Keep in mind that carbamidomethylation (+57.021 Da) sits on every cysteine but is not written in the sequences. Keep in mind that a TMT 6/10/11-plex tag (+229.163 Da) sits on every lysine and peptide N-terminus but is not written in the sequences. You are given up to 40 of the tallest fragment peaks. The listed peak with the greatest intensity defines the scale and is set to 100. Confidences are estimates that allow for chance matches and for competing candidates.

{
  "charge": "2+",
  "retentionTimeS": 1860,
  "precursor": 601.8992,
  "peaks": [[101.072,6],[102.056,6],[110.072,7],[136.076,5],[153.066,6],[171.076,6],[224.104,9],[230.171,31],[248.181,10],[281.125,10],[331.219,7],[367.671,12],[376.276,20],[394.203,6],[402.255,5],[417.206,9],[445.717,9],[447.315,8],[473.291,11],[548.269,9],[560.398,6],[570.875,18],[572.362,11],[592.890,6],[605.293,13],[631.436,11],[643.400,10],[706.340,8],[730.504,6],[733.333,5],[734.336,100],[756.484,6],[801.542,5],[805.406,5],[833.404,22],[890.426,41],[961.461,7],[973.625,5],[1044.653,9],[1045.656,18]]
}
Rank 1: TAAVALAK, 99%
Calculated monoisotopic mass: 1201.7800 Da | Share of listed intensity explained: 28% | Backbone bonds with an ion: 7 of 7 | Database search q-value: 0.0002 | Neutral mass: 1201.784 Da
Assigned peaks: {"y1+": 376.276, "y2+": 447.315, "y3+": 560.398, "y4+": 631.436, "y5+": 730.504, "y6+": 801.542, "b1+": 331.219, "b2+": 402.255, "b3+": 473.291, "b4+": 572.362, "b5+": 643.400, "b6+": 756.484, "parent-H2O++": 592.890, "intact tag": 230.171}

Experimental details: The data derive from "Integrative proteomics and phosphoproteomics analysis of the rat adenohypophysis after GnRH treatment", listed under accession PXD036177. Organism(s): Rattus norvegicus. Experimental condition: material: adenohypophysis; multiplexed conditions: negative control and GnRH (gonadorelin) treated. Digestion enzyme: trypsin. Data were collected with HCD fragmentation on Q Exactive HF.